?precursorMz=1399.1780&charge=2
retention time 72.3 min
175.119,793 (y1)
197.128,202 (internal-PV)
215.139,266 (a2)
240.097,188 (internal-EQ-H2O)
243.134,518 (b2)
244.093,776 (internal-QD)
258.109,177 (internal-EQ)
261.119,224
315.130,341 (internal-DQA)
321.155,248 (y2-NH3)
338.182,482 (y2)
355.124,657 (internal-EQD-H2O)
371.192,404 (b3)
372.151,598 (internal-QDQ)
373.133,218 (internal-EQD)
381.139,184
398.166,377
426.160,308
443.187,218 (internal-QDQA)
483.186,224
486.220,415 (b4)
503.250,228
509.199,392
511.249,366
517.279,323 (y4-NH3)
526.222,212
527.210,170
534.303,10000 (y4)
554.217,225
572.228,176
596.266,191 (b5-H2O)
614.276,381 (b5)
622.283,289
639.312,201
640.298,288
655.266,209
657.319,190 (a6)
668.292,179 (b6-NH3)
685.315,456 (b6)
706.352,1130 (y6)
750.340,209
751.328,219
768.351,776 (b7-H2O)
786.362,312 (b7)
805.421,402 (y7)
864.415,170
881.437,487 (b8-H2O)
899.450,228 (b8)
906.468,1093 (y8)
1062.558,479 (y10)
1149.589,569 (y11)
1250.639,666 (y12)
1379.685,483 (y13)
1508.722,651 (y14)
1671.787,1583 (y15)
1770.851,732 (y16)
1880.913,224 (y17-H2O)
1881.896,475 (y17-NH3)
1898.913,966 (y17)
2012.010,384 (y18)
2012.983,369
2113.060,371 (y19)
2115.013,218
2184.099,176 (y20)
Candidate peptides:
  LEQDQATIQVYEETSGVTVGDPVYR, probability 99%
Mods: none | Explained intensity: 85% | Cleavages seen: 20 of 24 | Protein match: H(+)-transporting two-sector ATPase (PTSG_05568, F2UBK7) | Protein's organism: Salpingoeca rosetta | Precursor neutral mass: 2796.341 Da | Stretches of unproven order: L1-E2, G16-V17, G20-D21, P22-V23

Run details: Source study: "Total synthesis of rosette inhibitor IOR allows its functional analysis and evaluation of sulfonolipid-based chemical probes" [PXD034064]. Protease for the digest: trypsin.